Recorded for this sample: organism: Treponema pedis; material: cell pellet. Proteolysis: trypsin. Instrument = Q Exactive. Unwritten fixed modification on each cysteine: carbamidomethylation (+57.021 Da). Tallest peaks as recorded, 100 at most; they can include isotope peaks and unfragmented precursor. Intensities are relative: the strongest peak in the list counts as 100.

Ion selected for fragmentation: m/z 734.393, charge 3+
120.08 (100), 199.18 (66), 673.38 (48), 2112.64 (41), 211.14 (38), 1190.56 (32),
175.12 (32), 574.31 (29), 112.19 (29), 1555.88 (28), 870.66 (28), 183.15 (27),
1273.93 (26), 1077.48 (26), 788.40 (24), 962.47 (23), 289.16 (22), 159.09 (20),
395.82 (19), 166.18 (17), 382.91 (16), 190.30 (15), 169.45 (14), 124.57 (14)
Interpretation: LIGDIPIFAALDSSDVWVNR
ID confidence: good
Calculated mass: 2200.1528 Da
Bond coverage: 8 of 19
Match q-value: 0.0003
Source protein: 4-alpha-glucanotransferase (malQ, S5ZWW9)
Precursor neutral mass: 2200.157 Da
Order taken from the database: L1-A10, W17-V18
Ions assigned: 120.08 is imm. F | 159.09 is imm. W | 175.12 is y1 | 183.15 is internal IP-CO | 199.18 is a2 | 211.14 is internal IP | 289.16 is y2 | 574.31 is y4 | 673.38 is y5 | 788.40 is y6 | 962.47 is y8 | 1077.48 is y9 | 1190.56 is y10